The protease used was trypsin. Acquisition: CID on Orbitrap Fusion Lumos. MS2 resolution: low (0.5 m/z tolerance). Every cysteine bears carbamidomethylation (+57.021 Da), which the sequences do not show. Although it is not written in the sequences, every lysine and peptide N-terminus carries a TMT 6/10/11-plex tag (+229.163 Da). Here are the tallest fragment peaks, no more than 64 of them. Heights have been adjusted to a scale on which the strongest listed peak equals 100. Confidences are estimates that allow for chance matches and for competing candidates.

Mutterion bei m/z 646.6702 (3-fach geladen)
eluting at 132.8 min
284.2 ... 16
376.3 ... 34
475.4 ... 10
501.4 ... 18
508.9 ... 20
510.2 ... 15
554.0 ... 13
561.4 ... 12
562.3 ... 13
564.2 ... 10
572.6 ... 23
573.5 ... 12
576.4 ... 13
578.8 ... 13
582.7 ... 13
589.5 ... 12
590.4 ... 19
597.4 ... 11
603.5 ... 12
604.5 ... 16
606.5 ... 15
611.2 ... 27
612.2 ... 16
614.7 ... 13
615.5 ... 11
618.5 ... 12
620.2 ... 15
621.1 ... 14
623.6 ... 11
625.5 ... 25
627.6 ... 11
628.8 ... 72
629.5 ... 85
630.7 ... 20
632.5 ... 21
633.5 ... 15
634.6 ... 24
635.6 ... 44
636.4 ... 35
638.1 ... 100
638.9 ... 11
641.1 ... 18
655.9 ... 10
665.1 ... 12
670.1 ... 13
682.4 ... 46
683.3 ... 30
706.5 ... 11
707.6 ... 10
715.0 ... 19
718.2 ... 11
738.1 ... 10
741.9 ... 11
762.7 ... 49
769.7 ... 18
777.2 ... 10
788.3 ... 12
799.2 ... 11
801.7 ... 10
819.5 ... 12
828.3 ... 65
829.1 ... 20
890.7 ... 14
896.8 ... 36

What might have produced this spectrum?
NMDPLNDNIATLLHQ (near certain)

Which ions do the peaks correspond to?
284.2 y2, 510.2 y4, 611.2 y5, 682.4 y6, 475.4 b2, 590.4 b3, 628.8 b9++, 715.0 b11++, 828.3 b13++, 896.8 b14++, 762.7 b12-H2O++, 562.3 a3

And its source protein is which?
Myosin-9 (MYH9, P35579), residues 588 to 602.

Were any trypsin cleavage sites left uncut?
The peptide contains none.

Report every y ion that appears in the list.
y2, y4, y5 and y6.

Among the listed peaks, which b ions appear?
b2, b3, b9, b11, b13 and b14.